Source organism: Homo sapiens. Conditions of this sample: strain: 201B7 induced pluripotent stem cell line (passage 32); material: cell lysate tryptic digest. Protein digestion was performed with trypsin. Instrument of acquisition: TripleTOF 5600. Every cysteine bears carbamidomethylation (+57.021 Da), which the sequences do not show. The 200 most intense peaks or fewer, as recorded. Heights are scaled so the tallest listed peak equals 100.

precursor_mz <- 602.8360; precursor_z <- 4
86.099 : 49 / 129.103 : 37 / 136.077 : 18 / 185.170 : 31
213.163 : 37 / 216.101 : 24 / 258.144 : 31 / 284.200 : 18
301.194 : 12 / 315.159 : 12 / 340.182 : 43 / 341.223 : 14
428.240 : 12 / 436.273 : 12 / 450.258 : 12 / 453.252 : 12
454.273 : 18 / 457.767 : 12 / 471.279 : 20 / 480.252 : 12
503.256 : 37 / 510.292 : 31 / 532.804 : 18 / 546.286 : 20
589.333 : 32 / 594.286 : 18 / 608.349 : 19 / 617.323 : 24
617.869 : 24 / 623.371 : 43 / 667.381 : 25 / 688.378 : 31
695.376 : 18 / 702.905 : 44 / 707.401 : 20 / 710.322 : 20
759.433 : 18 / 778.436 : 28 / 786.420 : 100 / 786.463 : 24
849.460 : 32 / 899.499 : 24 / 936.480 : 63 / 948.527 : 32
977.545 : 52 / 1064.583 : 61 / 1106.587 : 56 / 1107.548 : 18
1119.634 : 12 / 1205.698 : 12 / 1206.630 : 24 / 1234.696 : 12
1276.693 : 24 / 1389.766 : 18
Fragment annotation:
mz,ion
510.29,y9(2+)
258.14,b2
1276.69,b11
1389.77,b12
695.38,b12(2+)
129.10,y1-18
453.25,y8-17(2+)
86.10,Imm-L/I
Call: KEKLDSVIEFSIPDSLLIHPK
Confidence: 60%